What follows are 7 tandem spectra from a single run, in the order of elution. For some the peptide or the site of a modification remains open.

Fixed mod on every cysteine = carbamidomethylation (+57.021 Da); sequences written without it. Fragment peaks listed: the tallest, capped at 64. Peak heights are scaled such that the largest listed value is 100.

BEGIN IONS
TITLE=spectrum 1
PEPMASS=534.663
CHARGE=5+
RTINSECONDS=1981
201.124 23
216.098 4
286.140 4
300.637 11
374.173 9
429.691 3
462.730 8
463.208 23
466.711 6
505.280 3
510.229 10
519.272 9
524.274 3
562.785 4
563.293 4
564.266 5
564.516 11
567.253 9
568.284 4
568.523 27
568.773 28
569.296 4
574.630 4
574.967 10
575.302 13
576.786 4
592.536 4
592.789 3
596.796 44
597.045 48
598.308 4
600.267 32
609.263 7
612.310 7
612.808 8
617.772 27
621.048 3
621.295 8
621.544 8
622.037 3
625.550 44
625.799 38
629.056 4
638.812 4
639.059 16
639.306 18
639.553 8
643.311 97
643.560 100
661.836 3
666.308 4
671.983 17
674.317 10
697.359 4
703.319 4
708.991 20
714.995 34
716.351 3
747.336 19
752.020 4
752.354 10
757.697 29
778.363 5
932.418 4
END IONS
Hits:
1) VADIKESK[GG]EHAITNSGQFHCQR, 0.50
2) VADIK[GG]ESKEHAITNSGQFHCQR, 0.50
These differ only in where the modification sits.
Interpreted peaks (first sequence):
b3 286.140
y4(2+) 300.637
y5(2+) 374.173
y6-NH3(2+) 429.691
y3 463.208
y7(2+) 466.711
y8(2+) 510.229
y9(2+) 567.253
y4 600.267
y10-NH3(2+) 609.263
y10(2+) 617.772
b11(2+) 661.836
y16(3+) 671.983
y11(2+) 674.317
y17(3+) 714.995
y5 747.336
y18(3+) 757.697
y13(2+) 778.363
y7 932.418

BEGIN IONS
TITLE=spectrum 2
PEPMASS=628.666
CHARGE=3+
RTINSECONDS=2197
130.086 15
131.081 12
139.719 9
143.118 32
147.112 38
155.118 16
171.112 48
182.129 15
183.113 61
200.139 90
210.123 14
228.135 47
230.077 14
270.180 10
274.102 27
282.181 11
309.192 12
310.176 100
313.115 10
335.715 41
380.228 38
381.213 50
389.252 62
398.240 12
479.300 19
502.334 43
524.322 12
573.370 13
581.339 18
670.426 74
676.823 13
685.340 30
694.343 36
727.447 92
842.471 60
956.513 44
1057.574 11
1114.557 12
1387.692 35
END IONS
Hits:
1) QVVAVTGDGTNDGPALK[GG]K, 0.99
Calculated monoisotopic mass: 1882.9749 Da
Backbone bonds with an ion: 12 of 17
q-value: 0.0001
Order taken from the database: Q1-V2, V3-A4, T6-G9
Interpreted peaks:
y1-NH3 130.086
VA-CO internal 143.118
y1 147.112
VA internal 171.112
a2 200.139
b2-H2O 210.123
b2 228.135
ND internal 230.077
VVA internal 270.180
TGD internal 274.102
PAL internal 282.181
b3-H2O 309.192
b3-NH3 310.176
y5(2+) 335.715
b4-H2O 380.228
b4-NH3 381.213
y2 389.252
b4 398.240
b5-H2O 479.300
y3 502.334
PALK[GG] internal 524.322
y4 573.370
y5 670.426
y13-H2O(2+) 685.340
y13(2+) 694.343
y6 727.447
y7 842.471
y8 956.513
y9 1057.574
y13 1387.692

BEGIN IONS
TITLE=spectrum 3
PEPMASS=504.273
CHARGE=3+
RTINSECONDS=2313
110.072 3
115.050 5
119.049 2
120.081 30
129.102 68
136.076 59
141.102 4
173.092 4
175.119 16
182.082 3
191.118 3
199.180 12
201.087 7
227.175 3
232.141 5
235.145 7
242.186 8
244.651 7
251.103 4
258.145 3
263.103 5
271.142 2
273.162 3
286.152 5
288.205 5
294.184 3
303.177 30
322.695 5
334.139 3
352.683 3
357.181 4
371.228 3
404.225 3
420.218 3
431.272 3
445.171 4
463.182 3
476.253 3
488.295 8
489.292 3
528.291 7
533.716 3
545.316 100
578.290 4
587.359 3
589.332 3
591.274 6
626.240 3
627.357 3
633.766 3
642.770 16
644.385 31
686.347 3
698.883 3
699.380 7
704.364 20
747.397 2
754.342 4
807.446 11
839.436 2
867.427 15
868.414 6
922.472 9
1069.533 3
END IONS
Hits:
1) LKEAFDYVK[GG]QR, 0.98
Calculated monoisotopic mass: 1509.7940 Da
Backbone bonds with an ion: 9 of 10
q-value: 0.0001
Order taken from the database: L1-K2
Interpreted peaks:
immonium F 120.081
immonium Y 136.076
EA-CO internal 173.092
y1 175.119
EA internal 201.087
b2 242.186
KE internal 258.145
FD internal 263.103
y3(2+) 273.162
y2-NH3 286.152
y2 303.177
y4(2+) 322.695
AFD internal 334.139
b6(2+) 352.683
b3 371.228
y5(2+) 404.225
EAFD internal 463.182
KEAF internal 476.253
y3-NH3 528.291
y3 545.316
b5 589.332
y4-NH3 627.357
y4 644.385
b6-H2O 686.347
b6 704.364
y5 807.446
b7 867.427
y6 922.472
y7 1069.533

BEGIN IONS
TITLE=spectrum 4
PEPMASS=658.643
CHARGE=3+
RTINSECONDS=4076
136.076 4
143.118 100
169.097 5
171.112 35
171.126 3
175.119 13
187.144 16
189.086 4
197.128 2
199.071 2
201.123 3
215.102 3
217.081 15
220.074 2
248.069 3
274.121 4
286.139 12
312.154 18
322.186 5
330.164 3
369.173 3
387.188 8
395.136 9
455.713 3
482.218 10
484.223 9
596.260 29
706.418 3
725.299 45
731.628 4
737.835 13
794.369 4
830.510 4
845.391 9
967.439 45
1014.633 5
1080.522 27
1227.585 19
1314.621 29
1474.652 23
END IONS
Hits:
1) AVDTICSFLK[GG]ENCFR, 0.99
Calculated monoisotopic mass: 1972.9135 Da
Backbone bonds with an ion: 13 of 14
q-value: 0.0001
Order taken from the database: A1-V2
Interpreted peaks:
a2 143.118
b2 171.112
y1 175.119
DT-CO internal 189.086
DT-H2O internal 199.071
VD internal 215.102
DT internal 217.081
CS-CO internal 220.074
CS internal 248.069
IC internal 274.121
b3 286.139
DTI-H2O internal 312.154
y2 322.186
DTI internal 330.164
b4-H2O 369.173
b4 387.188
CSF internal 395.136
y3 482.218
y6(2+) 484.223
y4 596.260
y5 725.299
y10(2+) 737.835
y11(2+) 794.369
y6 967.439
y7 1080.522
y8 1227.585
y9 1314.621
y10 1474.652

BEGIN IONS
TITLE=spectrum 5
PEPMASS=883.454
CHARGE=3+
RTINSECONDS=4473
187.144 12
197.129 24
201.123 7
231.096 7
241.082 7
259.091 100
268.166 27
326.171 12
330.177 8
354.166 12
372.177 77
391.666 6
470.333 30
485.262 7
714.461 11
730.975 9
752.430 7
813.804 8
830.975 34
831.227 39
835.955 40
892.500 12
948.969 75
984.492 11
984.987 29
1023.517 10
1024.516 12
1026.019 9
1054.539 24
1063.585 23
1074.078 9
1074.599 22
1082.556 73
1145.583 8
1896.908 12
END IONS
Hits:
1) EEIIPVAPEYDK[GG]SGEYPFPLIK, 0.90
Calculated monoisotopic mass: 2647.3421 Da
Backbone bonds with an ion: 9 of 21
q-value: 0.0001
Order taken from the database: P5-V6, P8-S13, G14-Y16, P17-F18, L20-K22
Interpreted peaks:
y3(2+) 187.144
PV internal 197.129
a2 231.096
b2-H2O 241.082
b2 259.091
PVA internal 268.166
K[GG]S internal 330.177
b3-H2O 354.166
b3 372.177
y4 470.333
b4 485.262
y6 714.461
b7 752.430
y15(2+) 948.969
y16(2+) 984.492
y9 1063.585
y18(2+) 1082.556
y15 1896.908

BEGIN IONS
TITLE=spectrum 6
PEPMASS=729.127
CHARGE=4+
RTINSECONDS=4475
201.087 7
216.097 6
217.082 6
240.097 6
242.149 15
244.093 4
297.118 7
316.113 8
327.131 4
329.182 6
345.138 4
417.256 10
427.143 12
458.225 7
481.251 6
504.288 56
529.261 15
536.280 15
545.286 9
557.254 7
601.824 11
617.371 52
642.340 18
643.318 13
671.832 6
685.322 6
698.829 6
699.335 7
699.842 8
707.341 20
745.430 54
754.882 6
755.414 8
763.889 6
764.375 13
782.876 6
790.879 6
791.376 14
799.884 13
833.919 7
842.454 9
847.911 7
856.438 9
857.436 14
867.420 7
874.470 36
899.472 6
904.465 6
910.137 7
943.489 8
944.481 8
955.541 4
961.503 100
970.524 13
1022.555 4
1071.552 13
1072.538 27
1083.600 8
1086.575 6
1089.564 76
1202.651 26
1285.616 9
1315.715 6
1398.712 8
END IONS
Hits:
1) GQQDEALQSLKEAEALIQSEQLSK[GG]R, 0.99
Calculated monoisotopic mass: 2912.4839 Da
Backbone bonds with an ion: 14 of 24
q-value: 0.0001
Order taken from the database: G1-Q2, Q3-L7, S9-A13, K24-R25
Interpreted peaks:
EA internal 201.087
QS internal 216.097
SE internal 217.082
LQ internal 242.149
QD internal 244.093
b3-NH3 297.118
DEA internal 316.113
QSE-H2O internal 327.131
LQS internal 329.182
QSE internal 345.138
y2 417.256
KEAE internal 458.225
y7(2+) 481.251
y3 504.288
y8-H2O(2+) 536.280
y8(2+) 545.286
y9(2+) 601.824
y4 617.371
b13(2+) 699.842
y5 745.430
b14(2+) 764.375
b15-H2O(2+) 790.879
b15-NH3(2+) 791.376
b15(2+) 799.884
b16-NH3(2+) 847.911
b16(2+) 856.438
y6-NH3 857.436
y6 874.470
b17-NH3(2+) 904.465
y23(3+) 910.137
y7-H2O 943.489
y7-NH3 944.481
y7 961.503
y16-NH3(2+) 970.524
y17(2+) 1022.555
y8-H2O 1071.552
y8-NH3 1072.538
y18(2+) 1086.575
y8 1089.564
y9 1202.651
y10 1315.715

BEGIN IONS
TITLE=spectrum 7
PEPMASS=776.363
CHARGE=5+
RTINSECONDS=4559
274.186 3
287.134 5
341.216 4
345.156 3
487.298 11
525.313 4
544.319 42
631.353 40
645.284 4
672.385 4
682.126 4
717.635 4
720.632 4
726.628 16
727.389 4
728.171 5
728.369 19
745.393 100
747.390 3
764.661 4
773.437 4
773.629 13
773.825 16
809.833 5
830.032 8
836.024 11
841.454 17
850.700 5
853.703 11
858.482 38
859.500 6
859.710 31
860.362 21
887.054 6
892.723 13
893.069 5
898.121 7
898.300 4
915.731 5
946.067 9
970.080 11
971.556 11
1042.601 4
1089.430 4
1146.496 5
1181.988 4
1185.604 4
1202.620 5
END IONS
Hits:
1) QREEM[Oxidation]DTTHCM[Oxidation]K[GG]QNEIISQAVCALLNSGGGVVR, 0.90
Calculated monoisotopic mass: 3876.7975 Da
Backbone bonds with an ion: 12 of 32
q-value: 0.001
Order taken from the database: Q1-I16, I17-Q19, G29-V31, V32-R33
Interpreted peaks:
y2 274.186
SQA internal 287.134
LLN internal 341.216
CAL internal 345.156
y5 487.298
y6 544.319
y7 631.353
b16(3+) 726.628
y8-H2O 727.389
y8-NH3 728.369
y8 745.393
b19(3+) 836.024
y9-NH3 841.454
y9 858.482
b20(3+) 859.710
b21(3+) 892.723
b22(3+) 946.067
y10 971.556
y11 1042.601
y12-NH3 1185.604
y12 1202.620

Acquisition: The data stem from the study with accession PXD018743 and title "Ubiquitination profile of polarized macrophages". The analysed material came from Mus musculus. The study profiles protein ubiquitination in mouse macrophages polarized by different stimuli. Macrophages treated with PBS (control), LPS (pro-inflammatory) or IL-4 (alternative stimulation) were subjected to ubiquitin-remnant (K-ε-GG) peptide enrichment and label-free LC-MS/MS, one run per condition. The sample: material: macrophages; treatment: lipopolysaccharide; extract: K-ε-GG ubiquitin remnant peptide enrichment. Proteolytic enzyme: trypsin. Instrument: Q Exactive, HCD.